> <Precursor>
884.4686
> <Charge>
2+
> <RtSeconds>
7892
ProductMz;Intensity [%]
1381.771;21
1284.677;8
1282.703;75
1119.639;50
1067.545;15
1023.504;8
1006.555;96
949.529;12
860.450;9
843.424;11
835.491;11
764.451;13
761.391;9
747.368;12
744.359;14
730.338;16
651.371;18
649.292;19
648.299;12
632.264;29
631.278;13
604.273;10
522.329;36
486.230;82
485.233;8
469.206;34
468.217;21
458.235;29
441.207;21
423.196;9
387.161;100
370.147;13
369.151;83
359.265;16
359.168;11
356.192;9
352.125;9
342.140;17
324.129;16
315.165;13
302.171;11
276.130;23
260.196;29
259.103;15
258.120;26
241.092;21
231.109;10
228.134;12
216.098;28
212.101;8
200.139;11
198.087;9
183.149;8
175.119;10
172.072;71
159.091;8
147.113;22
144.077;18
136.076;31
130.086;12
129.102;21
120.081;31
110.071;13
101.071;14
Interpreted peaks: 387.16 -> b4, 1006.56 -> y9, 369.15 -> b4-H2O, 486.23 -> b5, 1282.70 -> y11, 172.07 -> b2, 1119.64 -> y10, 522.33 -> y4, 469.21 -> b5-NH3, 136.08 -> imm Y, 632.26 -> b6-NH3, 260.20 -> y2, 458.24 -> a5, 216.10 -> SQ internal, 147.11 -> y1, 129.10 -> y1-H2O, 1381.77 -> y12, 241.09 -> b3-H2O, 468.22 -> b5-H2O, 649.29 -> b6, 144.08 -> a2, 651.37 -> y5, 359.27 -> y3, 259.10 -> b3, 101.07 -> imm Q, 631.28 -> b6-H2O, 764.45 -> y6, 315.17 -> SQV internal, 130.09 -> y1-NH3, 228.13 -> QV internal, 949.53 -> y8, 200.14 -> QV-CO internal, 359.17 -> a4, 835.49 -> y7, 231.11 -> a3, 356.19 -> IGNA internal, 198.09 -> SQ-H2O internal
First choice: [+57.0215]-GGSQVYIGNALEYVLK
Certainty: toss-up
Neutral mass: 1766.923 Da

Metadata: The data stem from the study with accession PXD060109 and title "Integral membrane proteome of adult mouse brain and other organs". Material from Mus musculus was analysed. Experimental condition: genotype: wild type; material: bladder; extract: integral membrane fraction (carbonate-extracted); time: adult. Enzyme used for proteolysis: trypsin.